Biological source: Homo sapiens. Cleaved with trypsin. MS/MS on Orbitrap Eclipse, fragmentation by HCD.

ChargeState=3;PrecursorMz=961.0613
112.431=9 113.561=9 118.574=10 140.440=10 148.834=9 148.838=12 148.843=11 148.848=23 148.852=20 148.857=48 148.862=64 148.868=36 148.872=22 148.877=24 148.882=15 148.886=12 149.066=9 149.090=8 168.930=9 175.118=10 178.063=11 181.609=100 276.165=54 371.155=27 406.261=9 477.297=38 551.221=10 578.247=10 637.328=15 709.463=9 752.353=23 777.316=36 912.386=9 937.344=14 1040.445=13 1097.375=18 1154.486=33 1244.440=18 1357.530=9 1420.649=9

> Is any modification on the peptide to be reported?
Yes, record a TMTpro tag on the N-terminus, carbamidomethylation on C3, carbamidomethylation on C5, carbamidomethylation on C14, carbamidomethylation on C15 and carbamidomethylation on C18.

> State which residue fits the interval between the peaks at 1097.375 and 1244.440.
Subtraction gives 147.065, which matches the residue mass of phenylalanine (F) (147.068).

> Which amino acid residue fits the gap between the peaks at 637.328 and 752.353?
gap=115.025; residue=aspartate (D); residue mass=115.027

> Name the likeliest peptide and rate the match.
* [TMTpro]-TAC[Carbamidomethyl]DC[Carbamidomethyl]QNPSADLFC[Carbamidomethyl]C[Carbamidomethyl]PEC[Carbamidomethyl]DTR | 99%

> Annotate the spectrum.
175.12 [y1], 276.17 [y2], 371.16 [PSAD internal], 406.26 [b1], 477.30 [b2], 551.22 [y4], 637.33 [b3], 752.35 [b4], 777.32 [y6], 912.39 [b5], 937.34 [y7], 1040.45 [b6], 1097.38 [y8], 1154.49 [b7], 1244.44 [y9], 1357.53 [y10]

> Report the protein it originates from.
Protein kinase C-binding protein NELL1 (NELL1, Q92832), residues 669 to 689.

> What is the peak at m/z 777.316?
At m/z 777.316 the ion is y6, which denotes the last 6 residues (PECDTR), charge 1+.

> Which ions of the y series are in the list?
y1, y2, y4, y6, y7, y8, y9 and y10.